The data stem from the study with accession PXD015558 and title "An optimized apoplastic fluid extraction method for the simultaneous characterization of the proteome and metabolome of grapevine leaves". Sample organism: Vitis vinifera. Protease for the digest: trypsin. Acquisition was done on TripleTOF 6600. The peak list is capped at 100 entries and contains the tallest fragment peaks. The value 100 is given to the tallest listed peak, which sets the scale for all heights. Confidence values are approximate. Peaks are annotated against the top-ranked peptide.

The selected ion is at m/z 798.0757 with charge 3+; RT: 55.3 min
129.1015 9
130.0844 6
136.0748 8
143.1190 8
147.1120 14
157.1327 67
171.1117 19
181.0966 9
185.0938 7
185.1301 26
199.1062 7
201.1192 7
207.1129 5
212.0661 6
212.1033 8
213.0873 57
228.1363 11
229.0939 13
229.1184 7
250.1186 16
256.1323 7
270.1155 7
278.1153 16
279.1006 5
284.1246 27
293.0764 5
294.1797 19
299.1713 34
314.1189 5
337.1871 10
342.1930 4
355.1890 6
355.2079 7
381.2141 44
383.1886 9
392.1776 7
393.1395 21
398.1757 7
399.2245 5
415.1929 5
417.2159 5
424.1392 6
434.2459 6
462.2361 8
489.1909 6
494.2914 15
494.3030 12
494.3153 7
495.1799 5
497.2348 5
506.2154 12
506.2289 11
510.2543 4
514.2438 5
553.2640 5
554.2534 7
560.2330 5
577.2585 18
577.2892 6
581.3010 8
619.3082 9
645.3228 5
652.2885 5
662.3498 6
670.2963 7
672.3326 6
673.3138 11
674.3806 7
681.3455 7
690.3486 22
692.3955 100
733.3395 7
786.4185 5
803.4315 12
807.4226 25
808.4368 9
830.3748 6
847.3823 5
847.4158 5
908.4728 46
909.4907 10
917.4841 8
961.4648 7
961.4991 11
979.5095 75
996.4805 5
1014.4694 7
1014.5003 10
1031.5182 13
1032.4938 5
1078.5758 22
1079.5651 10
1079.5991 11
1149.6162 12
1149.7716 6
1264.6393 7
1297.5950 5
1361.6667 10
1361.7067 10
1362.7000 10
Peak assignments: y1-H2O at 129.1015 | y1-NH3 at 130.0844 | imm Y at 136.0748 | int. AV-CO at 143.1190 | y1 at 147.1120 | a2 at 157.1327 | int. AV at 171.1117 | int. PT-H2O at 181.0966 | int. PD-CO at 185.0938 | b2 at 185.1301 | int. PT at 199.1062 | int. IS at 201.1192 | int. NP at 212.1033 | int. PD at 213.0873 | int. IN at 228.1363 | int. NN at 229.0939 | int. DL at 229.1184 | int. NY-CO at 250.1186 | int. NY at 278.1153 | int. YD at 279.1006 | int. PDA at 284.1246 | y2 at 294.1797 | b3 at 299.1713 | y3 at 381.2141 | int. PDAV at 383.1886 | int. YDL at 392.1776 | int. NYD at 393.1395 | int. PTIS at 399.2245 | a4 at 434.2459 | b4 at 462.2361 | y4 at 494.3030 | int. INYD at 506.2289 | b5-NH3 at 560.2330 | b5 at 577.2585 | a6 at 662.3498 | b6-H2O at 672.3326 | b6-NH3 at 673.3138 | y6-H2O at 674.3806 | y13++ at 681.3455 | b6 at 690.3486 | y6 at 692.3955 | b7-NH3 at 786.4185 | b7 at 803.4315 | y7 at 807.4226 | y7 M+1 at 808.4368 | y8 at 908.4728 | y8 M+1 at 909.4907 | b8 at 917.4841 | y9-H2O at 961.4991 | y9 at 979.5095 | b9-NH3 at 1014.5003 | b9 at 1031.5182 | y10 at 1078.5758 | y10 M+1 at 1079.5651 | y11 at 1149.6162 | y12 at 1264.6393 | b12-NH3 at 1297.5950 | y13 at 1361.7067 | y13 M+1 at 1362.7000
Interpretation: AINYDLLNNPDAVATDPTISFK 99%
Mods: none
Formula: C107H166N26O36
Error: +4.0 ppm
Share of listed intensity explained: 79%
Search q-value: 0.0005
Observed mass: 2391.205 Da
Stretches of unproven order: A1-I2, P17-T18